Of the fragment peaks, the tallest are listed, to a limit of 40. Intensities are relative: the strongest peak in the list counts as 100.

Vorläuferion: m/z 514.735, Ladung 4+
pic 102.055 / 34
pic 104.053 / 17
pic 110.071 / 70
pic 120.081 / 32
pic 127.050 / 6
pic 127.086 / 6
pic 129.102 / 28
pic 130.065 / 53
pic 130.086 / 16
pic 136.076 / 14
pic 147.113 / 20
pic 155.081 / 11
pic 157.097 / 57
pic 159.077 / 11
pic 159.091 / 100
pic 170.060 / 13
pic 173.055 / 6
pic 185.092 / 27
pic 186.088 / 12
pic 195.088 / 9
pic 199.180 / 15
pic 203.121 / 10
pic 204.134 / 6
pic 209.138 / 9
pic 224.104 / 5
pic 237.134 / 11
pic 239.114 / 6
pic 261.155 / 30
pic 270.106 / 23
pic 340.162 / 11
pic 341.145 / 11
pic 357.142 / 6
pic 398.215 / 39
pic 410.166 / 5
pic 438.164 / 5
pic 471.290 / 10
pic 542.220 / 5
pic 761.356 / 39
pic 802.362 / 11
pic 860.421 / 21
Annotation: 102.055 E immonium; 110.071 H immonium; 120.081 F immonium; 127.086 int. PG-CO; 129.102 y1-H2O; 130.086 y1-NH3; 147.113 y1; 155.081 int. PG; 157.097 a2; 159.091 W immonium; 173.055 int. GD; 185.092 b2; 186.088 int. AN; 195.088 int. HG; 204.134 y2; 209.138 int. HV-CO; 224.104 b3-H2O; 237.134 int. HV; 239.114 int. TH; 261.155 y3; 270.106 int. PGD; 340.162 int. TTH; 341.145 int. PGDA; 357.142 b4; 398.215 y4; 410.166 b5-H2O; 542.220 b6; 761.356 y7; 860.421 y8
Proposed peptides:
#1 SPGDANWETTHVTFDHGGK: firm, 99%
Monoisotopic mass: 2054.9082 Da
Order not shown by the fragments: S1-P2, G3-D4, A5-N6, W7-H11, T13-D15

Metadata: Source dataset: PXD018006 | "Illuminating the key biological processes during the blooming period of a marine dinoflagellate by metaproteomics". The sample analysed here came from Prorocentrum donghaiense. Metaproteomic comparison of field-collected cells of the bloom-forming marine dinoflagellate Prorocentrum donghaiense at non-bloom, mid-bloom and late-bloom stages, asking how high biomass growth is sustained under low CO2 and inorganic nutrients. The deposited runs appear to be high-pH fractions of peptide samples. Recorded for this sample: material: cells (field phytoplankton); setting: coastal sea, dinoflagellate bloom area; extract: tryptic peptides, high-pH reversed-phase fraction. The sample was digested using trypsin. For these measurements the instrument was Q Exactive HF and fragmentation was done by HCD.